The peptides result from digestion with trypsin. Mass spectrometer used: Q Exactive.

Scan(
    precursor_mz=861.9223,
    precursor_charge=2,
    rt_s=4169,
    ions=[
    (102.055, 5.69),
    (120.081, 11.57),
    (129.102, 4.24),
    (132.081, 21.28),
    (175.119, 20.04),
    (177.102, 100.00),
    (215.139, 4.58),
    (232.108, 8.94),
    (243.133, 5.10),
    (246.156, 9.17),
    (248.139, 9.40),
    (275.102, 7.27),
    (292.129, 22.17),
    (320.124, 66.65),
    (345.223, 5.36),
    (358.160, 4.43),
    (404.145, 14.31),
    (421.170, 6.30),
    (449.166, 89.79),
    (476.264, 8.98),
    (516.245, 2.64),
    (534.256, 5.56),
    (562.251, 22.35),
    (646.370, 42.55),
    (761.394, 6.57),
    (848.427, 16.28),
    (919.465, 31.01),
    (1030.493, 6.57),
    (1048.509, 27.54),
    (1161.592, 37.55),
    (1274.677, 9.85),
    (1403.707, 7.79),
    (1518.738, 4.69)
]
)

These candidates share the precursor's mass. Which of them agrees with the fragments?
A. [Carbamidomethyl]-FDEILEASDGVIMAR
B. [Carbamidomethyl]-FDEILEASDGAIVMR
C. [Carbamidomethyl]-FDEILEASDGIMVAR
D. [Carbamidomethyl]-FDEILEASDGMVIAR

C: [Carbamidomethyl]-FDEILEASDGIMVAR. Looking at matched b and y ions, we get 14 for A, 13 for B, 16 for C and 14 for D.

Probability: 0.90
Peak annotations: a1 at 177.10; b3 at 449.17; b2 at 320.12; y6 at 646.37; y11 at 1161.59; y9 at 919.47; y10 at 1048.51; b4 at 562.25; a2 at 292.13; y1 at 175.12; y8 at 848.43; immonium F at 120.08; y12 at 1274.68; y2 at 246.16; y4 at 476.26; y13 at 1403.71; y10-H2O at 1030.49; y7 at 761.39; a3 at 421.17; immonium E at 102.06; a4 at 534.26; y3 at 345.22; internal EI at 243.13; y14 at 1518.74; internal EI-CO at 215.14; internal DEI at 358.16; y10-NH3^2 at 516.25